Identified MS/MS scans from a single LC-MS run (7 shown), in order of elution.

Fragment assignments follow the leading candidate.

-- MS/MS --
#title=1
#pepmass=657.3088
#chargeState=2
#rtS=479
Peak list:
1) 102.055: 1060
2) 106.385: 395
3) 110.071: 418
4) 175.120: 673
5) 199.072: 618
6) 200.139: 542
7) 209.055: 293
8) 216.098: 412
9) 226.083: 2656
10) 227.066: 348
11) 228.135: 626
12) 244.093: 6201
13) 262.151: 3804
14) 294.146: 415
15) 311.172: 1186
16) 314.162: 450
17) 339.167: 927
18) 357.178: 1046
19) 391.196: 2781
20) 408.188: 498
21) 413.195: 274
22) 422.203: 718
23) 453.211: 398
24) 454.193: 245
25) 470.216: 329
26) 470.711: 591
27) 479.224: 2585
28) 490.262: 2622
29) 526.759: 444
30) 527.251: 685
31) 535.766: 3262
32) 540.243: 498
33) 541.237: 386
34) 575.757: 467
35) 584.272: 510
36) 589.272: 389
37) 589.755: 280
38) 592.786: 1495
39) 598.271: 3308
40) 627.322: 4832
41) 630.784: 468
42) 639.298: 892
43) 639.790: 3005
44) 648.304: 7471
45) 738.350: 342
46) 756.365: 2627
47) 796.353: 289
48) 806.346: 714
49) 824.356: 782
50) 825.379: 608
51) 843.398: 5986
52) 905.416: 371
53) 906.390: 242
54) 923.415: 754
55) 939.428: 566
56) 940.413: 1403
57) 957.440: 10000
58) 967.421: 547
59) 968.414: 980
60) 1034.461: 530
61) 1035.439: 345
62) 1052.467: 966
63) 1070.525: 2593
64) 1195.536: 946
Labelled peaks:
mz,ion
175.120,y1 +R
262.151,y2 +S
391.196,y3 +E
490.262,y4 +V
627.322,y5 +H
314.162,y5²⁺
756.365,y6 +E
843.398,y7 +S
422.203,y7²⁺
957.440,y8 +N
479.224,y8²⁺
1070.525,y9 +I
535.766,y9²⁺
592.786,y10²⁺ +N
244.093,b2 +EN
357.178,b3 +I
824.356,b7
923.415,b8 +V
1052.467,b9 +E
738.350,y6-H2O
825.379,y7-H2O
413.195,y7-H2O²⁺
939.428,y8-H2O
940.413,y8-NH3
470.216,y8-H2O²⁺
470.711,y8-NH3²⁺
526.759,y9-H2O²⁺
527.251,y9-NH3²⁺
584.272,y10-NH3²⁺
226.083,b2-H2O
227.066,b2-NH3
339.167,b3-H2O
453.211,b4-H2O
454.193,b4-NH3
540.243,b5-H2O
806.346,b7-H2O
905.416,b8-H2O
906.390,b8-NH3
1034.461,b9-H2O
1035.439,b9-NH3
102.055,a1
216.098,a2
648.304,parent-H2O²⁺
200.139,int(NI-CO)
228.135,int(NI)
110.071,Imm-H
Rank 1: ENINSEHVESR, probability 99%

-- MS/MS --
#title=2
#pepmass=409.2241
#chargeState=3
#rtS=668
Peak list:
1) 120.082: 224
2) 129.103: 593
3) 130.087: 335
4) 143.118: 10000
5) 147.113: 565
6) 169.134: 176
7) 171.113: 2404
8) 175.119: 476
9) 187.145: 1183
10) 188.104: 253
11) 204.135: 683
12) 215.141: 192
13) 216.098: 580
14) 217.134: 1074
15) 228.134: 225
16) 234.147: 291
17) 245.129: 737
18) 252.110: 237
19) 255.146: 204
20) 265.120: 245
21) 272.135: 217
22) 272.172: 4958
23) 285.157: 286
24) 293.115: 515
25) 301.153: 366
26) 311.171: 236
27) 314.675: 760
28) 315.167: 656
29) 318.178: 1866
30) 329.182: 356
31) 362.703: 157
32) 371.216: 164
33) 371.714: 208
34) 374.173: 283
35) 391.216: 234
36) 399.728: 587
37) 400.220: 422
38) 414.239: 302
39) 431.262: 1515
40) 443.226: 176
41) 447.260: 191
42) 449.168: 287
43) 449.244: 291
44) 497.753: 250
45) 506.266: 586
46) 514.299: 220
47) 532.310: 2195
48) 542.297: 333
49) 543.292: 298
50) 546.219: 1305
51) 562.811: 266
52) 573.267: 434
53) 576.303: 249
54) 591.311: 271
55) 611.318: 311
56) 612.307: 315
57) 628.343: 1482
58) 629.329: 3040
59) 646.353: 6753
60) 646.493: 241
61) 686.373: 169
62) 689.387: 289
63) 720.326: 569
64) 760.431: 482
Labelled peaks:
mz,ion
147.113,y1 +K
234.147,y2 +S
447.260,y4 +NV
576.303,y5 +E
689.387,y6 +I
760.431,y7 +A
449.244,y8²⁺ +H
506.266,y9²⁺ +N
562.811,y10²⁺ +I
215.141,b2 +TI
329.182,b3 +N
129.103,y1-H2O
130.087,y1-NH3
371.714,y7-H2O²⁺
497.753,y9-NH3²⁺
311.171,b3-H2O
187.145,a2
Rank 1: TINHAIENVSK, probability 90%

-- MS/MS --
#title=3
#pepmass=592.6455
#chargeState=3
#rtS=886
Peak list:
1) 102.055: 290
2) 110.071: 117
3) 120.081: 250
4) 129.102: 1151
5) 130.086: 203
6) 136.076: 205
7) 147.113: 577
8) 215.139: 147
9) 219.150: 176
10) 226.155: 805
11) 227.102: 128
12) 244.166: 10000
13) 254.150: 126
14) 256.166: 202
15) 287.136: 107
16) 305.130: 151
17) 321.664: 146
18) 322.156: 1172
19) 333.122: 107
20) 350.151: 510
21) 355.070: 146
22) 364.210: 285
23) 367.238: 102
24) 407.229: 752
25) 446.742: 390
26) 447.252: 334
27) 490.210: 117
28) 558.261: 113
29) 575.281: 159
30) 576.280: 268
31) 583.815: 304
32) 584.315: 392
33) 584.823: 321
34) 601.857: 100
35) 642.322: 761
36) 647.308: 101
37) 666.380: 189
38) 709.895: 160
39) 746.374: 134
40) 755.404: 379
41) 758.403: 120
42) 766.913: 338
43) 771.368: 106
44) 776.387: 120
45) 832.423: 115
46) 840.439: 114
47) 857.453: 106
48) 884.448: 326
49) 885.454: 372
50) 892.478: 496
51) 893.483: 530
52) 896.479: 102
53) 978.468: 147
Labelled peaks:
mz,ion
147.113,y1 +K
666.380,y5
892.478,y7 +PE
446.742,y7²⁺
642.322,b5
321.664,b5²⁺
755.404,b6 +I
884.448,b7 +E
129.102,y1-H2O
130.086,y1-NH3
215.139,a2
102.055,Imm-E
136.076,Imm-Y
893.483,y7 iso1
Rank 1: IERNEIEPEEKYVK, probability 90%

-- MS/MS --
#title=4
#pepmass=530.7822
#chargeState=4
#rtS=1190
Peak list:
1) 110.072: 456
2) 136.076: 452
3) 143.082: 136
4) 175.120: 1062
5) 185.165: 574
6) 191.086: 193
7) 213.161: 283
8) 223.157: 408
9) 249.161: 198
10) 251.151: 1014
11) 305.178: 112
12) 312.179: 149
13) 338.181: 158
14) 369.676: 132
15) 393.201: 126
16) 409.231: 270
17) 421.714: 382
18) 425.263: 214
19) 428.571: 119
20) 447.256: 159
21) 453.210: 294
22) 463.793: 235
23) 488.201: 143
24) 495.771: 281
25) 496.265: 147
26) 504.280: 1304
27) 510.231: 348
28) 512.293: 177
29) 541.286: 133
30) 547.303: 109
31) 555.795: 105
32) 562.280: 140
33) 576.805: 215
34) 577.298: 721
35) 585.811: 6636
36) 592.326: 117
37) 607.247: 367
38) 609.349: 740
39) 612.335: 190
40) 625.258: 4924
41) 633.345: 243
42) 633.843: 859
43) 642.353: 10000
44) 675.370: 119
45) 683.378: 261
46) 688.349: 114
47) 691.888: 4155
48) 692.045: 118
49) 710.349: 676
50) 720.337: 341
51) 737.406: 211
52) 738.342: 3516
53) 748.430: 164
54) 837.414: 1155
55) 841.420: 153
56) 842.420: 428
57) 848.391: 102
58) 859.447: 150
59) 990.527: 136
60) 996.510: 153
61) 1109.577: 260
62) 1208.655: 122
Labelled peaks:
mz,ion
175.120,y1 +R
312.179,y2 +H
425.263,y3 +L
512.293,y4 +S
609.349,y5 +P
305.178,y5²⁺
737.406,y6 +Q
447.256,y7²⁺ +R
504.280,y8²⁺ +N
585.811,y9²⁺ +Y
642.353,y10²⁺ +L
428.571,y10³⁺
691.888,y11²⁺ +V
748.430,y12²⁺ +I
251.151,b2 +HL
338.181,b3 +S
453.210,b4 +D
510.231,b5 +G
625.258,b6 +D
738.342,b7 +I
369.676,b7²⁺
837.414,b8 +V
592.326,y5-NH3
990.527,y8-NH3
495.771,y8-NH3²⁺
576.805,y9-H2O²⁺
577.298,y9-NH3²⁺
633.345,y10-H2O²⁺
633.843,y10-NH3²⁺
683.378,y11-NH3²⁺
607.247,b6-H2O
720.337,b7-H2O
223.157,a2
710.349,a7
185.165,int(IV-CO)
213.161,int(IV)
496.265,int(NRQP)
547.303,int(LYNR)
110.072,Imm-H
136.076,Imm-Y
Rank 1: HLSDGDIVLYNRQPSLHR, probability 99%

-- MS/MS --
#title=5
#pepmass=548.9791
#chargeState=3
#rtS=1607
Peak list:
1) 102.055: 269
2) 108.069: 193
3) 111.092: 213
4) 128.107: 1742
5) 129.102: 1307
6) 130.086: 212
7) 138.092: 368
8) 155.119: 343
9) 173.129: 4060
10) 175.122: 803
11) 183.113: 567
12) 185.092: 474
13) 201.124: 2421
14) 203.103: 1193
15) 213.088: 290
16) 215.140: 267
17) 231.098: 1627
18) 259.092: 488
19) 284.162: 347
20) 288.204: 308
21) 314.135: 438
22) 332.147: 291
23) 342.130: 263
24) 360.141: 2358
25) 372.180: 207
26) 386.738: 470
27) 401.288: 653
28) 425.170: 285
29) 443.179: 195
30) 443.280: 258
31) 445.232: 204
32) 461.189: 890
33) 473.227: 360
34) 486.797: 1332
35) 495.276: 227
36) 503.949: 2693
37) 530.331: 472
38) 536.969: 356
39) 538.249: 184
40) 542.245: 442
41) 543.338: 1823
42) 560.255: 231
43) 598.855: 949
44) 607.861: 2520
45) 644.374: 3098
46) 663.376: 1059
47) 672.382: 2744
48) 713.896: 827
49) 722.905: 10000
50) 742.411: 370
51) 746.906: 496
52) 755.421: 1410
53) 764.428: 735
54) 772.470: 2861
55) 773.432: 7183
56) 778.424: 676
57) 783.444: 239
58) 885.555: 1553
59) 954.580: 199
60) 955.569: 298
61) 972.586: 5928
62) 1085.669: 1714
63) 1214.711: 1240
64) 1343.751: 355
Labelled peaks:
mz,ion
175.122,y1 +R
288.204,y2 +I
401.288,y3 +L
530.331,y4 +E
644.374,y5 +N
772.470,y6 +K
386.738,y6²⁺
885.555,y7 +L
443.280,y7²⁺
972.586,y8 +S
486.797,y8²⁺
1085.669,y9 +I
543.338,y9²⁺
1214.711,y10 +E
607.861,y10²⁺
1343.751,y11 +E
672.382,y11²⁺
722.905,y12²⁺ +T
773.432,y13²⁺ +T
201.124,b2 +VT
560.255,b5 +TEE
954.580,y8-H2O
598.855,y10-H2O²⁺
663.376,y11-H2O²⁺
713.896,y12-H2O²⁺
764.428,y13-H2O²⁺
183.113,b2-H2O
284.162,b3-H2O
542.245,b5-H2O
173.129,a2
185.092,int(TT-H2O)
203.103,int(TT)
213.088,int(TE-H2O)
231.098,int(TE)
259.092,int(EE)
314.135,int(TTE-H2O)
332.147,int(TTE)
342.130,int(TEE-H2O)
360.141,int(TEE)
372.180,int(EEI)
461.189,int(TTEE)
473.227,int(TEEI)
102.055,Imm-E
Rank 1: VTTEEISLKNELIR, probability 99%

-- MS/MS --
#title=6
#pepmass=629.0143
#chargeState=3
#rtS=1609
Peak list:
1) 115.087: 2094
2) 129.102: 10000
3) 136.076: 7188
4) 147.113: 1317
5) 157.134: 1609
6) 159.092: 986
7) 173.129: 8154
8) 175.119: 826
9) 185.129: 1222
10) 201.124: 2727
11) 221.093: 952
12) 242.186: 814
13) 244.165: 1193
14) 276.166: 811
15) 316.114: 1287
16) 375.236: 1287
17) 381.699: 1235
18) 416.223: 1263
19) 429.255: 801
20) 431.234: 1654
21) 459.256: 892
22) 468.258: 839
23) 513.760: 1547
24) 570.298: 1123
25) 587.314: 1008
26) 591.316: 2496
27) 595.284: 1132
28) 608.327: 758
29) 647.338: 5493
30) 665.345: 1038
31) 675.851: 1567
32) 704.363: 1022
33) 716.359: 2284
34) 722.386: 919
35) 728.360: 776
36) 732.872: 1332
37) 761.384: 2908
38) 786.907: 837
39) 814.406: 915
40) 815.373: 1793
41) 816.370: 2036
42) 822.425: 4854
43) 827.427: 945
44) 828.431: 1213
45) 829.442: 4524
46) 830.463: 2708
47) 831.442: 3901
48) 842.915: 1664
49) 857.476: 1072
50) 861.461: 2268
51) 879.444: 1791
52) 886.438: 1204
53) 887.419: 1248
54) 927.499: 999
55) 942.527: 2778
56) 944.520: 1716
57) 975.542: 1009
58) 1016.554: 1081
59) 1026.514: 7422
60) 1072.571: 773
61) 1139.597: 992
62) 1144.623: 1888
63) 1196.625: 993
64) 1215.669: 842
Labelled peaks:
mz,ion
147.113,y1 +K
1016.554,y9
1144.623,y11 +GA
608.327,y12²⁺ +A
722.386,y14²⁺ +DI
786.907,y15²⁺ +E
822.425,y16²⁺ +A
591.316,y17³⁺ +K
242.186,b2 +IK
129.102,y1-H2O
159.092,Imm-W
Rank 1: IKAEDIAGAWGKDAQAIK, probability 90%
Looks chimeric with: DAGENKIVVAAGYADAYR (3+, m/z 628.32): y1 175.119, y5 595.284, b7 728.360, y7 815.373, b8 827.427

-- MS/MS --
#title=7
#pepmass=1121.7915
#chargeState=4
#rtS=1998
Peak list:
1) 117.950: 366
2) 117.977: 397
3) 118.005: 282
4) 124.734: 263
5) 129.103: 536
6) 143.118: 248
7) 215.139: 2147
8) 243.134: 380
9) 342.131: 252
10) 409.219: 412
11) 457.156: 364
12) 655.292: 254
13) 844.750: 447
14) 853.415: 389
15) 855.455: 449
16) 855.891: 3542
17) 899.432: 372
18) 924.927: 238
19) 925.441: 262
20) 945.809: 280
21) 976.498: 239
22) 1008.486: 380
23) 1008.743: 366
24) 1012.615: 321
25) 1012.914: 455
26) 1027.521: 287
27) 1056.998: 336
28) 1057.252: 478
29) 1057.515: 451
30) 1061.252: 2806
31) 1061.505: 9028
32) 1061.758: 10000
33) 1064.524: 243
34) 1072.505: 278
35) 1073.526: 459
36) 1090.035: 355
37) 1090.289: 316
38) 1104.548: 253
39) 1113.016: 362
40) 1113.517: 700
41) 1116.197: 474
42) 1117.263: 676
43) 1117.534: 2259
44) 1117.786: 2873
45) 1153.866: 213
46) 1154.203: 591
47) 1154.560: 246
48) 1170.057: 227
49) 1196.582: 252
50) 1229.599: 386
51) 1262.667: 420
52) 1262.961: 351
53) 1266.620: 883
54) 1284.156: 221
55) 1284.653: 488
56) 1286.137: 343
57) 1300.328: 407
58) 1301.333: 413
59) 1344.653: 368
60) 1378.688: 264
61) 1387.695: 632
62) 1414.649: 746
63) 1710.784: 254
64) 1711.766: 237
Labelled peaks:
mz,ion
409.219,y3 +YAR
899.432,y7
1710.784,y14
855.891,y14²⁺
1170.057,y19²⁺
1072.505,y27³⁺
1116.197,y28³⁺ +M
1153.866,y29³⁺ +I
1196.582,y30³⁺ +K
1229.599,y31³⁺ +V
1414.649,y36³⁺
1061.252,y36⁴⁺
243.134,b2 +EI
1073.526,b19²⁺
1387.695,b24²⁺
925.441,b24³⁺
1008.486,b9-NH3
1064.524,b19-H2O²⁺
1378.688,b24-H2O²⁺
215.139,a2
1117.263,parent-H2O⁴⁺
1117.534,parent-NH3⁴⁺
342.131,int(PDE)
457.156,int(PDED)
655.292,int(PDEDVV)
1061.505,y36⁴⁺ iso1
1061.758,y36⁴⁺ iso2
1117.786,parent-NH3⁴⁺ iso1
1154.203,y29³⁺ iso1
Rank 1: EIPDEDVVKIMGHRQPGEDYKTVHPPLEEMDFVEDYAR, probability 90%

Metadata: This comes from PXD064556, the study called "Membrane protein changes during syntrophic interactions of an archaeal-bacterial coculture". The study covers Nitratidesulfovibrio vulgaris str. Hildenborough and Methanococcus maripaludis S2. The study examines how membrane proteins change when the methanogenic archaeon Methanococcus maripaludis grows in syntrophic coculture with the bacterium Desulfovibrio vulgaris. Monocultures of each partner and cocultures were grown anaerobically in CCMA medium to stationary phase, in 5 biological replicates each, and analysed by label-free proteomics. The sample: treatment: monoculture; material: whole cells; medium: CCMA medium, anaerobic, 37 °C; time: stationary phase. The protease here was trypsin. Fragmentation by HCD; spectra measured on Orbitrap Exploris 480.